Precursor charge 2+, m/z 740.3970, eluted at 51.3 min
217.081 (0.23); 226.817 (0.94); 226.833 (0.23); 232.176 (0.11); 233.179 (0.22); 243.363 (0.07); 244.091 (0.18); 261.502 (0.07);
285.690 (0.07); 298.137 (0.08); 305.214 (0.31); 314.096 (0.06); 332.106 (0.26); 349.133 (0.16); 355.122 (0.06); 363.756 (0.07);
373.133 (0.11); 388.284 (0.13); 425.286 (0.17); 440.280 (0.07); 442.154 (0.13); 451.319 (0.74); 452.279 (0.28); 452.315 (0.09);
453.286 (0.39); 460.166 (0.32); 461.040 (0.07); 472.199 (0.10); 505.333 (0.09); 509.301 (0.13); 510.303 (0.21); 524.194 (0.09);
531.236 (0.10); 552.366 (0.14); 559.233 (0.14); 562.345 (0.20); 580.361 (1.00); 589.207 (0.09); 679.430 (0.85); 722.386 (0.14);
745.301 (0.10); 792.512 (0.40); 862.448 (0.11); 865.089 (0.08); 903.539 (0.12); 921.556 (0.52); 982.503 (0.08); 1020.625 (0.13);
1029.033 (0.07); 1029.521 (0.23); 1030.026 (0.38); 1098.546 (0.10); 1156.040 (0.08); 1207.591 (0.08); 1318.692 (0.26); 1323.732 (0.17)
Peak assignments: y1 = 451.32 | y2 = 580.36 | y3 = 679.43 | y4 = 792.51 | y5 = 921.56 | y6 = 1020.63 | b2 = 217.08 | b3 = 332.11 | b4 = 460.17 | b5 = 559.23 | y2-H2O = 562.35 | y5-H2O = 903.54 | y5-H2O++ = 452.28 | b3-H2O = 314.10 | b4-H2O = 442.15 | a5 = 531.24 | internal DQ = 244.09 | internal EDQ-H2O = 355.12 | internal EDQ = 373.13 | internal EDQV = 472.20 | tag ion = 305.21
Proposed peptides:
* SEDQVELVEK(tmtpro), probability 0.99
Calculated mass: 1478.7789 Da
Backbone bonds with an ion: 8 of 9
Neutral mass: 1478.779 Da
Residues the ladder does not order: S1-E2

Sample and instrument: The proteins were cleaved with trypsin. Acquisition instrument: Orbitrap Fusion Lumos.